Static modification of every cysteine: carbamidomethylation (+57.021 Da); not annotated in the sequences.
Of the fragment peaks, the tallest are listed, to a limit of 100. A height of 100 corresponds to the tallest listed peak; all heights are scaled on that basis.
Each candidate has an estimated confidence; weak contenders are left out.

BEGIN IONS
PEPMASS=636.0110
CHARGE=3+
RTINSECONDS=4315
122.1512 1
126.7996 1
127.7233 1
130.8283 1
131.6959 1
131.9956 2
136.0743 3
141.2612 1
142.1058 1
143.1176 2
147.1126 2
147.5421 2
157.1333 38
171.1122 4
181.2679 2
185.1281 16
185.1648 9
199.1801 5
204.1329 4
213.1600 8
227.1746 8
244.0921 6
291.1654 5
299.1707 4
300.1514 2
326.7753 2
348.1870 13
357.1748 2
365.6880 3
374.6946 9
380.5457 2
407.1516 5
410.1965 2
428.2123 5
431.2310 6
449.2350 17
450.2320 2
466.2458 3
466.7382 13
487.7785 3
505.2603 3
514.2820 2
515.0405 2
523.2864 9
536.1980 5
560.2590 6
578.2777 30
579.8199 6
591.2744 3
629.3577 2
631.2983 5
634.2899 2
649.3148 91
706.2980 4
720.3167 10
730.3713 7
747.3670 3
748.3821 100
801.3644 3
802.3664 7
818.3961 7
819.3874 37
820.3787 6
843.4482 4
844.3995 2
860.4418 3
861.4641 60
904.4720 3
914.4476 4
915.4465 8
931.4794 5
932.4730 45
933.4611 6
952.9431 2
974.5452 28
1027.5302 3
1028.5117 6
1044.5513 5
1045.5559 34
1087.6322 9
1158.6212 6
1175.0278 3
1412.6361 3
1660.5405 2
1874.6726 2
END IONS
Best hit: AINEYQ[Deamidated]VLLIVAETGSGK - 0.99
Theoretical neutral mass: 1905.0095 Da | Mass error: +0.9 ppm | Bonds covered: 16 of 17
Ions assigned: immonium Y = 136.0743; internal-VA-CO = 143.1176; y1 = 147.1126; a2 = 157.1333; internal-VA = 171.1122; b2 = 185.1281; internal-VL-CO = 185.1648; internal-LL-CO = 199.1801; y2 = 204.1329; internal-VL = 213.1600; internal-LL = 227.1746; internal-NE = 244.0921; y3 = 291.1654; b3 = 299.1707; y4 = 348.1870; internal-INE = 357.1748; y8-H2O++ = 365.6880; y8++ = 374.6946; b4 = 428.2123; y9++ = 431.2310; y5 = 449.2350; y10++ = 487.7785; internal-NEYQ[Deamidated] = 536.1980; y6 = 578.2777; b5 = 591.2744; y7-H2O = 631.2983; y7 = 649.3148; b6 = 720.3167; y8-H2O = 730.3713; y8 = 748.3821; b7-NH3 = 802.3664; b7 = 819.3874; y9-H2O = 843.4482; y9 = 861.4641; a8 = 904.4720; b8-NH3 = 915.4465; b8 = 932.4730; y10 = 974.5452; b9 = 1045.5559; y11 = 1087.6322

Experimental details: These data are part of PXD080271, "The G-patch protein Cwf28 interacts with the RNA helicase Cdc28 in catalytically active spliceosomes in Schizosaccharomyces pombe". The sample derives from Schizosaccharomyces pombe. Conditions of this sample: strain: h- cwf28-TAP::KanMX4; genotype: Cwf28 C-terminally TAP-tagged; material: tandem affinity purification eluate from cells; treatment: bait: Cwf28-TAP; medium: YE + 5S, 32 °C; extract: tandem affinity purification, tryptic digest. Digestion was done with trypsin. Instrument: LTQ Orbitrap Elite, HCD.